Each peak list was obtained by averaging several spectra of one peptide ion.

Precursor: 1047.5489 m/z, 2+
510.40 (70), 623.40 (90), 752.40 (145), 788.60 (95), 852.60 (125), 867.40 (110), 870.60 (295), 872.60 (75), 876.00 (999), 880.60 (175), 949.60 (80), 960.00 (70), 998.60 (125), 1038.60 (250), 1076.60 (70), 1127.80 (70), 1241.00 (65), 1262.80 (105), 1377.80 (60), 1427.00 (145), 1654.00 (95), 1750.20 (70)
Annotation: {"870.60": "y_8", "998.60": "y_9", "1127.80": "y_10", "1241.00": "y_11", "1427.00": "y_12", "1750.20": "y_15", "852.60": "y_8-H2O", "949.60": "b_8-H2O", "1038.60": "precursor-H2O^2"}
Call: ASWPPEWLEKPVGEDILK
Probability: 90%
Elemental formula: C99H148N22O28
Calculated mass: 2093.0833 Da
Intensity explained: 36%
Backbone bonds with an ion: 6 of 17
Order not fixed by the main ion series: A1-W3, P4-E6, P11-K18

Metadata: The origin of the sample is Danio rerio. The fragmentation method was CID. Fragment m/z values are accurate only to about 0.5.